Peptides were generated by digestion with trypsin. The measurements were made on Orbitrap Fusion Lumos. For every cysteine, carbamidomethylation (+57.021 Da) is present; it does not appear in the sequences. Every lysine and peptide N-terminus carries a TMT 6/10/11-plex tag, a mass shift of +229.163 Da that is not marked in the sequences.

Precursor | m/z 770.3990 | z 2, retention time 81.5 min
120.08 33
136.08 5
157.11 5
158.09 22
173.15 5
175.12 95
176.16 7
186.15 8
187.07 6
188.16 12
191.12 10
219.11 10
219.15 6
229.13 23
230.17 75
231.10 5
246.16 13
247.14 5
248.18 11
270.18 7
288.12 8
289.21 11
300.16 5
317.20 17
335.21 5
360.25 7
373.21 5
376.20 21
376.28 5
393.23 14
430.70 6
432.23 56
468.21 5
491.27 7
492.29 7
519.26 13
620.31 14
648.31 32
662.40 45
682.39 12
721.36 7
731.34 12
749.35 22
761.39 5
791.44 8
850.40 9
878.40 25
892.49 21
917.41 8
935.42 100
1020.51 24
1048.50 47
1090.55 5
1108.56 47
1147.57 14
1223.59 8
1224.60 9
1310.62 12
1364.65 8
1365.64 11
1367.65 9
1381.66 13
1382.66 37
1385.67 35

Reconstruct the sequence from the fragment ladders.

The precursor m/z of 770.3990 at charge 2+ translates to a neutral mass of 1538.783 Da.

y series, read from the C-terminus, beginning at water plus a proton (19.018):
y1 175.12: +156.10 = R
y2 246.16: +71.04 = A
y3 393.23: +147.07 = F
y4 492.29: +99.06 = V
y6 662.40: +170.11 = tentatively A + V, or G + L/I, order unknown
y7 791.44: +129.04 = E
y8 892.49: +101.05 = T
y10 1108.56: +216.07 = tentatively D + T, or E + S, order unknown
y11 1223.59: +115.03 = D
Taking the last y ion from MH+ leaves 316.20 = S with the terminal +229.16

b series, read from the N-terminus, beginning at a proton (1.007):
b1 317.20: +316.19 = S with the terminal +229.16
b2 432.23: +115.03 = D
b3 519.26: +87.03 = S
b4 648.31: +129.05 = E
b5 749.35: +101.04 = T
b6 878.40: +129.05 = E
b7 935.42: +57.02 = G
b8 1048.50: +113.08 = L/I
b9 1147.57: +99.07 = V
From the final b ion to the whole peptide (MH+ minus water): 374.21 = a gap, not read here

Result: SDSETEGLVFAR, 1538.778 Da (calculated). The ladders do not distinguish L from I.

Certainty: 0.99
Fragment matches:
120.08  immonium F
157.11  y1-H2O
158.09  y1-NH3
175.12  y1
187.07  int(EG)
191.12  int(FA-CO)
219.11  int(FA)
219.15  int(VF-CO)
229.13  y2-NH3
230.17  whole tag
231.10  int(ET)
246.16  y2
247.14  int(VF)
270.18  int(GLV)
288.12  int(TEG)
289.21  a1
300.16  int(EGL)
317.20  b1
376.20  y3-NH3
393.23  y3
432.23  b2
491.27  a3
492.29  y4
519.26  b3
620.31  a4
648.31  b4
662.40  y6
721.36  a5
731.34  b5-H2O
749.35  b5
761.39  precursor-H2O²⁺
791.44  y7
850.40  a6
878.40  b6
892.49  y8
917.41  b7-H2O
935.42  b7
1020.51  a8
1048.50  b8
1090.55  y10-H2O
1108.56  y10
1147.57  b9
1223.59  y11
1224.60  y11 iso1